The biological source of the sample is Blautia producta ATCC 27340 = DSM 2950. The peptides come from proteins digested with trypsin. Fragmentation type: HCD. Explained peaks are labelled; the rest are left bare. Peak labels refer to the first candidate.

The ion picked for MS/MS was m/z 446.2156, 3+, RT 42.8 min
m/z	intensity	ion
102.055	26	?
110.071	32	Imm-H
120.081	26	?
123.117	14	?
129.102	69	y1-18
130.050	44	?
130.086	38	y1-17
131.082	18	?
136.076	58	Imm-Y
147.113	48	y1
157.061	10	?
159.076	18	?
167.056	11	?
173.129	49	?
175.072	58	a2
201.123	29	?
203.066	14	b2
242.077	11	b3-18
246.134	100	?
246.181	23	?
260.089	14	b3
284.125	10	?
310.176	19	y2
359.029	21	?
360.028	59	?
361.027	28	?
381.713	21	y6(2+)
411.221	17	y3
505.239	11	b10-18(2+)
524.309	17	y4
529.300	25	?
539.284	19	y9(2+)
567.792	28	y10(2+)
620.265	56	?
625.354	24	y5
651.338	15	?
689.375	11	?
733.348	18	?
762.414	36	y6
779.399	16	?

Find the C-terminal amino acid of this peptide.
Lysine, written K.

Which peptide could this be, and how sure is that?
DSGDSIHTITYK
Estimated probability: 99%

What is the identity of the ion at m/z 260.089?
m/z 260.089 = b3; the first 3 residues (DSG), charge 1+.

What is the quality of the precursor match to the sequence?
From the calculated m/z, 446.2175, an error of -4.2 ppm follows.

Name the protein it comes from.
Uncharacterized protein (BLCOC_27620, A0ABZ0UBV6), residues 23 to 34; the same sequence is also encoded elsewhere (other genes: 1).

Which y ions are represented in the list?
y1, y2, y3, y4, y5, y6, y9 and y10.